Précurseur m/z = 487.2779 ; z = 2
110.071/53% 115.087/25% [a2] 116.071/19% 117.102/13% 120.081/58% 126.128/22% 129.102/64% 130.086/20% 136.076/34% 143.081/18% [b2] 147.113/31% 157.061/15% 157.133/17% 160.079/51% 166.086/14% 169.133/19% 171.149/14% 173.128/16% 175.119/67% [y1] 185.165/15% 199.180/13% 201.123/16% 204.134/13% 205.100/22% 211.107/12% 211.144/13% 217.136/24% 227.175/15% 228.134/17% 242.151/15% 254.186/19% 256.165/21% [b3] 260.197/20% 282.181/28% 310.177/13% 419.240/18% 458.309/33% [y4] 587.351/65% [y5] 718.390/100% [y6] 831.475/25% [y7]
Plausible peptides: {"AAIMEVLAR": "99%"}
Molecular formula: C42H76N12O12S; Error: -1.4 ppm; Bonds covered: 5 of 8; Neutral mass: 972.541 Da; Stretches of unproven order: V6-A8

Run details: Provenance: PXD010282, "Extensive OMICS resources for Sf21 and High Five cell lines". Species listed for the study: Spodoptera frugiperda and Trichoplusia ni. Sample conditions: strain: Sf21; material: cells; extract: tryptic peptides, high pH reversed-phase prefractionated; method: MaxQuant Andromeda peak list, HCD FTMS. Enzymatic digestion was performed using trypsin. Processing: isotope clusters collapsed and converted to charge 1; other peaks left as measured.